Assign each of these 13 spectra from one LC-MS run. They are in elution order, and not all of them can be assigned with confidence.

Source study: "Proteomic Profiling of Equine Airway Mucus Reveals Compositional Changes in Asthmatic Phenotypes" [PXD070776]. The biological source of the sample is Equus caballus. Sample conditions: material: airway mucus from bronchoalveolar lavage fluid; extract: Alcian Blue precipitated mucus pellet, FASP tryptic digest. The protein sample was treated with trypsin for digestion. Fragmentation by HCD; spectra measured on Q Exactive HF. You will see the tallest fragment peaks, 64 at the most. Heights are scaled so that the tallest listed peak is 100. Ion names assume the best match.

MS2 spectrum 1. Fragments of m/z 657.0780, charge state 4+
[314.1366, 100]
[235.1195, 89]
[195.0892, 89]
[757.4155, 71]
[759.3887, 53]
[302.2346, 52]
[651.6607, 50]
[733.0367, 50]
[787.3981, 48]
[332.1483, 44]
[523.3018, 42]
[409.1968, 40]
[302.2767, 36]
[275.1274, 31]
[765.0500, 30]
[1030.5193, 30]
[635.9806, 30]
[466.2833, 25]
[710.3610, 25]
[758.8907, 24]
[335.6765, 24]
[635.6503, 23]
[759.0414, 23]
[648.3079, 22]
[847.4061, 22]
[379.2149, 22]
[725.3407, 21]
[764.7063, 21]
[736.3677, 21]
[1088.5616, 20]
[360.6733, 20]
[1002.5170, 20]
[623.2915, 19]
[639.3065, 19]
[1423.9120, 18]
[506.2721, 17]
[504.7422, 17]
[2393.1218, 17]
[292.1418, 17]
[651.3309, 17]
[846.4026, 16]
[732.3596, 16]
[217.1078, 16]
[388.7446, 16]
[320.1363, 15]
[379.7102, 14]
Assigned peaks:
466.2833  y4
523.3018  y5 +G
757.4155  y7 +PH
379.2149  y7(2+)
1088.5616  y10 +GHH
710.3610  y13(2+) +PPH
758.8907  y14(2+) +P
787.3981  y15(2+) +G
635.6503  y18(3+) +PPH
765.0500  y22(3+)
195.0892  b2 +GH
332.1483  b3 +H
623.2915  b6 +PHG
360.6733  b7(2+) +P
409.1968  b8(2+) +P
506.2721  y5-NH3
847.4061  y16-NH3(2+)
314.1366  b3-H2O
235.1195  internal HP
275.1274  internal HH
292.1418  internal PHG
635.9806  y18(3+) M+1
759.3887  y14(2+) M+1
Candidate sequences:
#1 GHHPHGPPPHGPPPHGHHPHGPPPR as its M+1 isotope: 99%
Bonds covered: 12 of 24
Protein's organism: Equus caballus

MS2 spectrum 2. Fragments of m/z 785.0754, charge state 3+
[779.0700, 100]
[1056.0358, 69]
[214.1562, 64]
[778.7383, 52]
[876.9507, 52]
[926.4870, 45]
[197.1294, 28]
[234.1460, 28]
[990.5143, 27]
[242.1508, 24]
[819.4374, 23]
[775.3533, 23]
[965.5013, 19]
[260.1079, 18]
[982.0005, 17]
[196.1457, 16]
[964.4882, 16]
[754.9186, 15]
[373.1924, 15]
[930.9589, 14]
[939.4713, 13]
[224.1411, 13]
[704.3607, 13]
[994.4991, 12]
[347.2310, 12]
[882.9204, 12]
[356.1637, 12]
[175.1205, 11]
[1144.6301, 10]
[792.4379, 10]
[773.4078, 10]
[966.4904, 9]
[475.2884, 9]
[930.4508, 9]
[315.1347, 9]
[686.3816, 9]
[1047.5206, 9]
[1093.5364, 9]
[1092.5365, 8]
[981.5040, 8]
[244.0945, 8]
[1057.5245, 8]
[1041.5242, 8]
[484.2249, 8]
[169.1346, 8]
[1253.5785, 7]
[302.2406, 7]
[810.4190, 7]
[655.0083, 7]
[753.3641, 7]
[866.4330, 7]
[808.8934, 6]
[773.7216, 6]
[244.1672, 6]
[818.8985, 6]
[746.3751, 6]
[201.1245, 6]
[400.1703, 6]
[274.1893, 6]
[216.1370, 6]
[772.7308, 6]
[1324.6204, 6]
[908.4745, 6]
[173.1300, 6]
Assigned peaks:
234.1460  y2 +SK
347.2310  y3 +L
475.2884  y4 +Q
1144.6301  y10
686.3816  y12(2+) +AR
754.9186  y13(2+) +H
819.4374  y14(2+) +E
876.9507  y15(2+) +D
926.4870  y16(2+) +V
990.5143  y17(2+) +Q
1056.0358  y18(2+) +M
704.3607  y18(3+)
242.1508  b2 +QI
373.1924  b3 +M
939.4713  b16(2+)
216.1370  y2-H2O
981.5040  y17-H2O(2+)
982.0005  y17-NH3(2+)
1047.5206  y18-NH3(2+)
224.1411  b2-H2O
356.1637  b3-NH3
484.2249  b4-NH3
866.4330  b15-NH3(2+)
930.9589  b16-NH3(2+)
994.4991  b17-H2O(2+)
214.1562  a2
778.7383  parent-H2O(3+)
779.0700  parent-NH3(3+)
173.1300  internal LS-CO
201.1245  internal LS
260.1079  internal MQ
Candidate sequences:
#1 QIMQVDEHARPQTTLEQLSK as its M+1 isotope: 99%
Bonds covered: 11 of 19
Protein's organism: Equus caballus

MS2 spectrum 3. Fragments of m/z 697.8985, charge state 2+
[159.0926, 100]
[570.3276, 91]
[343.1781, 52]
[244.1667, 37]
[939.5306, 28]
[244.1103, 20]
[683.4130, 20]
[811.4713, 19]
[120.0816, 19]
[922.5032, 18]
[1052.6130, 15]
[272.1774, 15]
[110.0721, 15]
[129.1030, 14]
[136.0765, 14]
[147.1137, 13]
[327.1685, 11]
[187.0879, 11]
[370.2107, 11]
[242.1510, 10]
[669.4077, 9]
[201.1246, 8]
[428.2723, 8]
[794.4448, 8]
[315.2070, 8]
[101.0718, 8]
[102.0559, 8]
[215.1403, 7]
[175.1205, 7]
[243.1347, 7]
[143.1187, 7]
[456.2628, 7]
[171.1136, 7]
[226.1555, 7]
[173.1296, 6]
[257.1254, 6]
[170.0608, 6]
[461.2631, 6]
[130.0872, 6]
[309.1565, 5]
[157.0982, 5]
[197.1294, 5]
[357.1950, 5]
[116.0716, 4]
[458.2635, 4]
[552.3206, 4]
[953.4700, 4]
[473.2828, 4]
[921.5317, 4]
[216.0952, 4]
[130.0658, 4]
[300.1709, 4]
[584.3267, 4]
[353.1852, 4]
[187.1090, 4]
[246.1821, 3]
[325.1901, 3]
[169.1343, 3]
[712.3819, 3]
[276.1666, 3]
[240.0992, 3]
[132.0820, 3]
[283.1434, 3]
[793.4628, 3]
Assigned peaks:
147.1137  y1 +K
244.1667  y2 +P
315.2070  y3 +A
570.3276  y6 +PGT
683.4130  y7 +I
811.4713  y8 +Q
939.5306  y9 +Q
1052.6130  y10 +L
157.0982  b2 +VG
343.1781  b3 +W
456.2628  b4 +L
584.3267  b5 +Q
712.3819  b6 +Q
130.0872  y1-NH3
226.1555  y2-H2O
552.3206  y6-H2O
793.4628  y8-H2O
794.4448  y8-NH3
461.2631  y9-H2O(2+)
129.1030  a2
242.1510  internal LQ
244.1103  internal GW
257.1254  internal QQ
272.1774  internal WL-CO
300.1709  internal WL
327.1685  internal PGTA
357.1950  internal GWL
370.2107  internal LQQ
101.0718  imm Q
159.0926  imm W
Candidate sequences:
#1 VGWLQQIPGTAPK: 75%

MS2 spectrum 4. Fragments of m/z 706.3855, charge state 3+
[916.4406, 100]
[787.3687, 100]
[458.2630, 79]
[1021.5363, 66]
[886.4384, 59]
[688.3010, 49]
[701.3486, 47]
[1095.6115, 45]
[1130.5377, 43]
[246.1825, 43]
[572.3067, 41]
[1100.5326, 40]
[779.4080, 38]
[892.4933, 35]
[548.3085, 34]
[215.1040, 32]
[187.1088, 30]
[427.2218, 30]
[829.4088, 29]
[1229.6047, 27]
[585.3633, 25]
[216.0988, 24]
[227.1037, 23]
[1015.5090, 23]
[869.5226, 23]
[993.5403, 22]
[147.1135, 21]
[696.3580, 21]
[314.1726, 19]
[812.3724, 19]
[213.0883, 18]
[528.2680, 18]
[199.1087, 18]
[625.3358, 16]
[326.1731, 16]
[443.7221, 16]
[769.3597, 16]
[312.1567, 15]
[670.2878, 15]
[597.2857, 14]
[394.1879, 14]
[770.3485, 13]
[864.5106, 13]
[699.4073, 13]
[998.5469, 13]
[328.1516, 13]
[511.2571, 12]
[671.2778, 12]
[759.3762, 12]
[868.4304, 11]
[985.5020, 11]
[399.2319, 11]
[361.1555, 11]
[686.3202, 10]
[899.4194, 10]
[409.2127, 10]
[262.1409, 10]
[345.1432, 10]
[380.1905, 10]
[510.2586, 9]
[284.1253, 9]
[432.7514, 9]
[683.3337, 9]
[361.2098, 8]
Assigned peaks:
147.1135  y1 +K
262.1409  y2 +D
585.3633  y5 +PLL
699.4073  y6 +N
1095.6115  y10
548.3085  y10(2+)
625.3358  b5
779.4080  b7 +PG
892.4933  b8 +L
1021.5363  b9 +E
993.5403  a9
284.1253  internal EPG
511.2571  internal PEGLN
Candidate sequences:
#1 LERPEPGLEPEGLNPLLDK as its M+1 isotope: 99%
Bonds covered: 8 of 18
Protein's organism: Equus caballus

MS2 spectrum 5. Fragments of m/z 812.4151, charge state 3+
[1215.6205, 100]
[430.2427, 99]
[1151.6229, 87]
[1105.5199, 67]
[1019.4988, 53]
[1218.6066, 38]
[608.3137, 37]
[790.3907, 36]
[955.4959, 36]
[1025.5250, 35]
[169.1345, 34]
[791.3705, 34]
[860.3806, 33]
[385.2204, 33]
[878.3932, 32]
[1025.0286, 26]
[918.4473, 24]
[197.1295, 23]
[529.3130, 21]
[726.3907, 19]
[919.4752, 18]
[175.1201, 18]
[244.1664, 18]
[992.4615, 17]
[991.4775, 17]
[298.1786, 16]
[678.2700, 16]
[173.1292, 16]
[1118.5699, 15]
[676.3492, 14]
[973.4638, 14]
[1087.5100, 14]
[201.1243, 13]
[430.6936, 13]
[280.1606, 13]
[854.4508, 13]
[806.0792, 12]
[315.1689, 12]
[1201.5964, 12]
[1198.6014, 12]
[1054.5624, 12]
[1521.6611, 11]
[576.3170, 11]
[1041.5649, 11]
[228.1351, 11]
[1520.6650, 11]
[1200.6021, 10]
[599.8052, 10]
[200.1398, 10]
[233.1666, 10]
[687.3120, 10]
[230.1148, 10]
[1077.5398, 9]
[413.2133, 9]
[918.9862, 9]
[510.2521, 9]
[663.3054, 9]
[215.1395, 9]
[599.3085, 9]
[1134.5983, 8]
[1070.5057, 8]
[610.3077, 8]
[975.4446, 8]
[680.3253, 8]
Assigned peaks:
175.1201  y1 +R
430.2427  y4 +PSA
529.3130  y5 +V
676.3492  y6 +M(ox)
790.3907  y7 +N
918.4473  y8 +Q
1019.4988  y9 +T
510.2521  y9(2+)
1118.5699  y10 +V
1215.6205  y11 +P
608.3137  y11(2+)
663.3054  b6
878.3932  b8 +QS
991.4775  b9 +I
1105.5199  b10 +N
1218.6066  b11 +I
413.2133  y4-NH3
726.3907  y7-CH4SO
854.4508  y8-CH4SO
955.4959  y9-CH4SO
1054.5624  y10-CH4SO
1151.6229  y11-CH4SO
1198.6014  y11-NH3
576.3170  y11-CH4SO(2+)
599.3085  y11-H2O(2+)
599.8052  y11-NH3(2+)
860.3806  b8-H2O
973.4638  b9-H2O
1087.5100  b10-H2O
1200.6021  b11-H2O
298.1786  a3
169.1345  internal PV-CO
173.1292  internal SI-CO
197.1295  internal PV
200.1398  internal IN-CO
201.1243  internal SI
228.1351  internal IN
230.1148  internal TQ
315.1689  internal SIN
687.3120  internal PVTQNM(ox)
1201.5964  b11-H2O M+1
Candidate sequences:
#1 LPDSSYQSINIPVTQNM(ox)VPSAR as its M+2 isotope: 99%
Bonds covered: 13 of 21
Protein's organism: Equus caballus

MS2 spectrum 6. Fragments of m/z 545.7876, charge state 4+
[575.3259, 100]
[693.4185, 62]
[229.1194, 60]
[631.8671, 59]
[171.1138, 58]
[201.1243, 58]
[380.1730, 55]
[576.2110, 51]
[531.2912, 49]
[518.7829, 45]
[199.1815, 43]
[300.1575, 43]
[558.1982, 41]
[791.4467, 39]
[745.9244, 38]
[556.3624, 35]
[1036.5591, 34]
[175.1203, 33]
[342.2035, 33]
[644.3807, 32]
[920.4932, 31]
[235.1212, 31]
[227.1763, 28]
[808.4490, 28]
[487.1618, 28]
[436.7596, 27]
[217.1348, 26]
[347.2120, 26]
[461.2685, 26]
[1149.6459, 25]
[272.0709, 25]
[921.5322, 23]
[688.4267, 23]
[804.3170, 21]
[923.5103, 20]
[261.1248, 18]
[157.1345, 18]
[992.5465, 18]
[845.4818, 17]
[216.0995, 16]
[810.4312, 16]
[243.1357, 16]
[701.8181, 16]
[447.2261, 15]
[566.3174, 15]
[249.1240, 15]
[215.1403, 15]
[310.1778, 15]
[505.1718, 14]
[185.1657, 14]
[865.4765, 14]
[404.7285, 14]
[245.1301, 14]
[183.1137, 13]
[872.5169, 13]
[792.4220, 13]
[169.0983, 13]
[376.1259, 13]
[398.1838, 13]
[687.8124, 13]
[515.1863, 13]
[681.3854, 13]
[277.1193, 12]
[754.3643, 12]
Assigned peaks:
556.3624  y5
693.4185  y6 +H
347.2120  y6(2+)
808.4490  y7 +D
404.7285  y7(2+)
921.5322  y8 +I
461.2685  y8(2+)
1036.5591  y9 +D
518.7829  y9(2+)
1149.6459  y10 +L
575.3259  y10(2+)
631.8671  y11(2+) +I
745.9244  y13(2+) +DL
505.1718  b4
576.2110  b5 +A
804.3170  b7 +LD
566.3174  y10-H2O(2+)
272.0709  b2-H2O
487.1618  b4-H2O
558.1982  b5-H2O
300.1575  internal ALD
342.2035  internal LDL
Candidate sequences:
#1 EC(cam)SQALDLILDIDHGRPVK as its M+1 isotope: 99%
Bonds covered: 11 of 18
Protein's organism: Equus caballus

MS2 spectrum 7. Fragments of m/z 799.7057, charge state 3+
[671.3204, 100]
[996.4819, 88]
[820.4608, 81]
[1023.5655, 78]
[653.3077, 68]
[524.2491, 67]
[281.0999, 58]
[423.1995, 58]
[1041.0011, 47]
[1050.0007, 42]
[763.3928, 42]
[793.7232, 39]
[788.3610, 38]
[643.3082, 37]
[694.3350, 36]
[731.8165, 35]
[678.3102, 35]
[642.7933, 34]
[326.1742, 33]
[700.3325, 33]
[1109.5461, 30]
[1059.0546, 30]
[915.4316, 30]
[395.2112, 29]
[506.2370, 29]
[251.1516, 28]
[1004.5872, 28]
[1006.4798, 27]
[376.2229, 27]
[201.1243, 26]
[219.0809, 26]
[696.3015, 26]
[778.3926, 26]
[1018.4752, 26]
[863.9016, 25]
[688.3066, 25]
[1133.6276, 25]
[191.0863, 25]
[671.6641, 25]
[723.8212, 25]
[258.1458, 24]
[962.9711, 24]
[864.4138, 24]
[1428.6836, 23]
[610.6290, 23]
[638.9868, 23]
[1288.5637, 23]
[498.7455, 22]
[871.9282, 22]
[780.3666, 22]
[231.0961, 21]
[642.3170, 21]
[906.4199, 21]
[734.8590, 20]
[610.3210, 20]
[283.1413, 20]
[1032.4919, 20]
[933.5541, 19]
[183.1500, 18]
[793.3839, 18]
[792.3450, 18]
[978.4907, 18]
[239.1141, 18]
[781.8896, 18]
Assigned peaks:
281.0999  y2 +MM
792.3450  y7
1288.5637  y12
863.9016  y16(2+)
423.1995  b4
524.2491  b5 +T
671.3204  b6 +F
996.4819  b9 +PLD
498.7455  b9(2+)
734.8590  b14(2+)
871.9282  b16(2+) +HH
915.4316  b17(2+) +S
506.2370  b5-H2O
653.3077  b6-H2O
906.4199  b17-H2O(2+)
962.9711  b18-H2O(2+)
1006.4798  b19-H2O(2+)
1050.0007  b20-H2O(2+)
258.1458  a3
326.1742  internal PLD
Candidate sequences:
#1 GDIHTFPLDLSNSAHHSLSSMM: 90%
Bonds covered: 10 of 21
Protein's organism: Equus caballus

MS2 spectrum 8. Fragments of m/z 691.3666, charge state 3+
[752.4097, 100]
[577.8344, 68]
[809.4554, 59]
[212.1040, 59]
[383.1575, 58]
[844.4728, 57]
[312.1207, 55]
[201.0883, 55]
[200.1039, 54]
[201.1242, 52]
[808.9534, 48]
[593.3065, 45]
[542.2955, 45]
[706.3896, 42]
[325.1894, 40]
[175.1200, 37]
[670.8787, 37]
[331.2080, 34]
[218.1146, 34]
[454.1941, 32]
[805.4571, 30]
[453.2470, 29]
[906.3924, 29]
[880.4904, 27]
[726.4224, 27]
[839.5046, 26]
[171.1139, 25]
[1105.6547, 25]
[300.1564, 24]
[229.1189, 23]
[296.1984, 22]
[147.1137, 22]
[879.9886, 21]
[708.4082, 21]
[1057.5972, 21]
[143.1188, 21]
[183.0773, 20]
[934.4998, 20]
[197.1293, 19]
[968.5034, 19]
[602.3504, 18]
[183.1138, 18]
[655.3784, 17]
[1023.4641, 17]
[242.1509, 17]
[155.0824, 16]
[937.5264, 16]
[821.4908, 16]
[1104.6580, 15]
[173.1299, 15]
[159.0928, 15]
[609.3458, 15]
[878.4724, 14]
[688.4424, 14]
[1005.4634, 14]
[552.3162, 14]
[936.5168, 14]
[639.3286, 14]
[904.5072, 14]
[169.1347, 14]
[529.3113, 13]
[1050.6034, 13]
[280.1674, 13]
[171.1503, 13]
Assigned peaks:
175.1200  y1 +R
331.2080  y3 +GV
593.3065  y5 +FD
706.3896  y6 +I
805.4571  y7 +V
934.4998  y8 +E
1023.4641  b9
1005.4634  b9-H2O
Candidate sequences:
#1 EGETQHIVEIEVIFDGVR as its M+2 isotope: 90%
Bonds covered: 7 of 17
Protein's organism: Equus caballus

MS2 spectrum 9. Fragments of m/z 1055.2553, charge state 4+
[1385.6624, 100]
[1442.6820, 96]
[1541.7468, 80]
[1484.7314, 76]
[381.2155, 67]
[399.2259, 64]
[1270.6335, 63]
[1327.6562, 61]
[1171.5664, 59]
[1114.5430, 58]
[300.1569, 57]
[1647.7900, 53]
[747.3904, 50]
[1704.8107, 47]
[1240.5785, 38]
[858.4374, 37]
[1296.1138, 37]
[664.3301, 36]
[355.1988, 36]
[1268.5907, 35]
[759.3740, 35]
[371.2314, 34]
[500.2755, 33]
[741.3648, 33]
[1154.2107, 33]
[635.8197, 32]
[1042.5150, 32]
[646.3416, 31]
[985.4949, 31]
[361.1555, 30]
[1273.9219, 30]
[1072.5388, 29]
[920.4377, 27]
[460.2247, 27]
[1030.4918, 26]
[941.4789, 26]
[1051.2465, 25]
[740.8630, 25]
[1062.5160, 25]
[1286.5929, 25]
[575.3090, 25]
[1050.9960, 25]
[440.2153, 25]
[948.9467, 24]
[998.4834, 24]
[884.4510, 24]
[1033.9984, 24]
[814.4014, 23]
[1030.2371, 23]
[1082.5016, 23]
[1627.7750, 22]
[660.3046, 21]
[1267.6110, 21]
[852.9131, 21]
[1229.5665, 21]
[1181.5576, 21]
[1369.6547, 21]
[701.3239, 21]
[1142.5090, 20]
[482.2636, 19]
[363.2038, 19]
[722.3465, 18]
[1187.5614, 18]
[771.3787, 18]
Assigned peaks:
575.3090  y5
646.3416  y6 +A
747.3904  y7 +T
941.4789  y8 +H(cam)
1042.5150  y9 +T
1171.5664  y10 +E
1270.6335  y11 +V
635.8197  y11(2+)
1327.6562  y12 +G
664.3301  y12(2+)
1442.6820  y13 +D
1541.7468  y14 +V
771.3787  y14(2+)
1704.8107  y15 +Y
852.9131  y15(2+)
1296.1138  y22(2+)
1369.6547  y23(2+) +F
1273.9219  y33(3+)
300.1569  b3 +TPT
399.2259  b4 +V
500.2755  b5 +T
660.3046  b6 +C(cam)
759.3740  b7 +V
858.4374  b8 +V
1072.5388  b10 +VD
740.8630  b14(2+)
1627.7750  b15 +F
814.4014  b15(2+)
920.4377  b17(2+) +PD
1033.9984  b19(2+) +VQ
355.1988  y3-H2O
1181.5576  y20-NH3(2+)
381.2155  b4-H2O
482.2636  b5-H2O
741.3648  b7-H2O
371.2314  a4
1050.9960  parent-NH3(4+)
361.1555  internal VTC(cam)
440.2153  internal PDVQ
460.2247  internal VTC(cam)V
701.3239  internal PDVQFN
1051.2465  parent-NH3(4+) M+1
Candidate sequences:
#1 TPTVTC(cam)VVVDVGHDFPDVQFNWYVDGVETH(cam)TATTEPK: 50%
#2 TPTVTC(cam)VVVDVGHDFPDVQFNWYVDGVE(cam)THTATTEPK: 20%
The site of the modification is ambiguous.

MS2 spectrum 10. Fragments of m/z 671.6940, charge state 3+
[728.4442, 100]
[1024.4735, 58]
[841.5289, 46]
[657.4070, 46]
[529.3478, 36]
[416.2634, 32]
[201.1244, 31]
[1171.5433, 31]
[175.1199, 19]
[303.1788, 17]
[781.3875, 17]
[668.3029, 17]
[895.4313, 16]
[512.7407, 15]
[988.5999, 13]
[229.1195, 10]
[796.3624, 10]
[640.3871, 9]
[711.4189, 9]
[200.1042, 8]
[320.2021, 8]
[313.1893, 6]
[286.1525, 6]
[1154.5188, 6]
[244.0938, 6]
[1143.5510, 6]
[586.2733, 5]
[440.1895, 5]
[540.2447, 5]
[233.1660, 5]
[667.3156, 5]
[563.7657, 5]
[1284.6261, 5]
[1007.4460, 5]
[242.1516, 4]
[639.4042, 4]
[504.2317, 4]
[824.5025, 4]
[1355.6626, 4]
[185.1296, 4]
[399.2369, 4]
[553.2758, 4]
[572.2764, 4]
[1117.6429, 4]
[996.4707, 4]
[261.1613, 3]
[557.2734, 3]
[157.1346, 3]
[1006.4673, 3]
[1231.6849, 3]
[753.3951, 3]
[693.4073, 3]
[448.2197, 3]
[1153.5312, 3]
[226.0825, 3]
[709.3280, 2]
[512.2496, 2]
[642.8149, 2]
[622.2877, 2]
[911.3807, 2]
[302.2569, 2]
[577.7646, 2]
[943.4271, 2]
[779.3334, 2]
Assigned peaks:
175.1199  y1 +R
303.1788  y2 +Q
416.2634  y3 +L
529.3478  y4 +L
657.4070  y5 +Q
728.4442  y6 +A
841.5289  y7 +L
988.5999  y8 +F
1117.6429  y9 +E
1231.6849  y10 +N
229.1195  b2 +DL
540.2447  b5 +SSH
668.3029  b6 +Q
781.3875  b7 +L
895.4313  b8 +N
448.2197  b8(2+)
1024.4735  b9 +E
512.7407  b9(2+)
1171.5433  b10 +F
586.2733  b10(2+)
1284.6261  b11 +L
642.8149  b11(2+)
1355.6626  b12 +A
286.1525  y2-NH3
399.2369  y3-NH3
640.3871  y5-NH3
711.4189  y6-NH3
824.5025  y7-NH3
1006.4673  b9-H2O
1007.4460  b9-NH3
504.2317  b9-NH3(2+)
1153.5312  b10-H2O
1154.5188  b10-NH3
577.7646  b10-NH3(2+)
201.1244  a2
512.2496  a5
753.3951  a7
1143.5510  a10
157.1346  internal LA-CO
185.1296  internal LA
200.1042  internal AQ
226.0825  internal NE-H2O
233.1660  internal FL-CO
242.1516  internal QL
244.0938  internal NE
261.1613  internal FL
313.1893  internal LAQ
440.1895  internal SSHQ
Candidate sequences:
#1 DLSSHQLNEFLAQLLQR as its M+1 isotope: 99%
Bonds covered: 13 of 16

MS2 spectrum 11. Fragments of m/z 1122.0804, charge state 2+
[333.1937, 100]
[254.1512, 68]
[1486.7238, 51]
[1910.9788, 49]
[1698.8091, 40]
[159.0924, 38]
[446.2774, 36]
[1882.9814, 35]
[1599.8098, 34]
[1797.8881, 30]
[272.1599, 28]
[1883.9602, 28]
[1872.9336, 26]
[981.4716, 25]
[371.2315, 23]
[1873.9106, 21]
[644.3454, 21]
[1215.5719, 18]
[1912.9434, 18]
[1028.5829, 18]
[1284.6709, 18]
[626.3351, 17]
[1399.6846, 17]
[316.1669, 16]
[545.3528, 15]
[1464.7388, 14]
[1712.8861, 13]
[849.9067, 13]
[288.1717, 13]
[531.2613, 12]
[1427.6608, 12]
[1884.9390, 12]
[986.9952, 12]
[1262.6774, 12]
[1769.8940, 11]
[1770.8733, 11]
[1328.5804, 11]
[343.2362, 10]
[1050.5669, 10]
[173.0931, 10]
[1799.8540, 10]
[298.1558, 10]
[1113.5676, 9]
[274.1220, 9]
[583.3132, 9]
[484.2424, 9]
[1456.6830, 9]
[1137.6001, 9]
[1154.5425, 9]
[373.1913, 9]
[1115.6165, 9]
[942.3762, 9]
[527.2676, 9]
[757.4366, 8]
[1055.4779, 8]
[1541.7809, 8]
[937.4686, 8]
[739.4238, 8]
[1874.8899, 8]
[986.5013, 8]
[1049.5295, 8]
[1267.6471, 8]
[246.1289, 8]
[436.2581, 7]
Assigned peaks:
333.1937  y2 +WK
446.2774  y3 +I
545.3528  y4 +V
1028.5829  y9
1115.6165  y10 +S
1262.6774  y11 +F
1399.6846  y12 +D(na)
1486.7238  y13 +S
1599.8098  y14 +I
1712.8861  y15 +L
1872.9336  y16 +C(cam)
986.5013  y17(2+) +V
173.0931  b2 +AT
272.1599  b3 +V
371.2315  b4 +V
531.2613  b5 +C(cam)
644.3454  b6 +L
757.4366  b7 +I
981.4716  b9 +SD(na)
1215.5719  b11 +FS
1456.6830  b14 +PSG
1698.8091  b16 +LE
1797.8881  b17 +V
1910.9788  b18 +I
316.1669  y2-NH3
254.1512  b3-H2O
626.3351  b6-H2O
739.4238  b7-H2O
343.2362  a4
1769.8940  a17
1113.5676  parent-NH3(2+)
246.1289  internal C(cam)L-CO
274.1220  internal C(cam)L
373.1913  internal VC(cam)L
484.2424  internal PSGLE
583.3132  internal PSGLEV
159.0924  imm W
986.9952  y17(2+) M+1
Candidate sequences:
#1 ATVVC(cam)LISDFSPSGLEVIWK plus a sodium ion in place of a proton (+21.982 Da), site not determined: 90%

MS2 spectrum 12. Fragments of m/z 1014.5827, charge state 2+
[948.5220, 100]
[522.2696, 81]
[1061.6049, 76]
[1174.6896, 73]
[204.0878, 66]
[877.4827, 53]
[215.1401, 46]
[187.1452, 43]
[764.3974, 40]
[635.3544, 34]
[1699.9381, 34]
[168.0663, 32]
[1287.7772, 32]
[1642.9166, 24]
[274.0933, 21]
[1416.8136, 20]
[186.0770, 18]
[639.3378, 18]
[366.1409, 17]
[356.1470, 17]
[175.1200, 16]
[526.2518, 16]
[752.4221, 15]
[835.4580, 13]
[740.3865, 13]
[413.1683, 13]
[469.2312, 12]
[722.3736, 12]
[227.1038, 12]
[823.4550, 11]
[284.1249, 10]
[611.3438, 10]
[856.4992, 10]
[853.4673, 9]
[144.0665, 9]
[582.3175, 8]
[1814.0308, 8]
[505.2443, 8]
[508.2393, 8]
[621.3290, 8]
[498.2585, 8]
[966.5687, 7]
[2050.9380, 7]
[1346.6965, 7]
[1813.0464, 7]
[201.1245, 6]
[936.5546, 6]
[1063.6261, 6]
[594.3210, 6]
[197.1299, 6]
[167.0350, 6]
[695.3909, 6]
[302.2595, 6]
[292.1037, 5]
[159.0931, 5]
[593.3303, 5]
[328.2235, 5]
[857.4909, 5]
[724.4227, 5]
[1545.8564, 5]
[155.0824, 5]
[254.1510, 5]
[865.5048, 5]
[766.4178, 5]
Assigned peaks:
175.1200  y1 +R
522.2696  y4 +PYS
635.3544  y5 +I
764.3974  y6 +E
877.4827  y7 +I
948.5220  y8 +A
1061.6049  y9 +L
1174.6896  y10 +L
1287.7772  y11 +I
1416.8136  y12 +E
1545.8564  y13 +E
1642.9166  y14 +P
1699.9381  y15 +G
215.1401  b2 +TL
328.2235  b3 +L
611.3438  b6 +GPE
740.3865  b7 +E
853.4673  b8 +I
505.2443  y4-NH3
197.1299  b2-H2O
593.3303  b6-H2O
722.3736  b7-H2O
835.4580  b8-H2O
187.1452  a2
155.0824  internal GP
227.1038  internal PE
284.1249  internal GPE
356.1470  internal PEE
413.1683  internal GPEE
469.2312  internal PEEI
582.3175  internal PEEIL
Candidate sequences:
#1 TLLGPEEILLAIEIPYSR as its M+1 isotope: 99%
Bonds covered: 14 of 17

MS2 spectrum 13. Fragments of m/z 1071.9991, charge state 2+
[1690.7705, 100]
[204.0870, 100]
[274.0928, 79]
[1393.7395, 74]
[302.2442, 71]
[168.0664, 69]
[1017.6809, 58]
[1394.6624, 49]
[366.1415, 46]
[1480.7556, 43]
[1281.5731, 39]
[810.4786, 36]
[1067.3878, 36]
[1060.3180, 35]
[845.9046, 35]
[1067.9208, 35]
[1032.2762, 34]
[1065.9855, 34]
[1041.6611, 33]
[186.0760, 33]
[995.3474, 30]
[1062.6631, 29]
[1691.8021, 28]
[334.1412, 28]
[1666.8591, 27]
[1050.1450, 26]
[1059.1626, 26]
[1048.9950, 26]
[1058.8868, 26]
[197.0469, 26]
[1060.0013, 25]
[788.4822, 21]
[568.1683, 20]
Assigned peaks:
1281.5731  y11
1394.6624  y12 +L
1690.7705  y15 +PAQ
845.9046  y15(2+)
334.1412  b3-H2O
Candidate sequences:
#1 YSTTPAQLN(deam)SDGSYFLYSK: 50%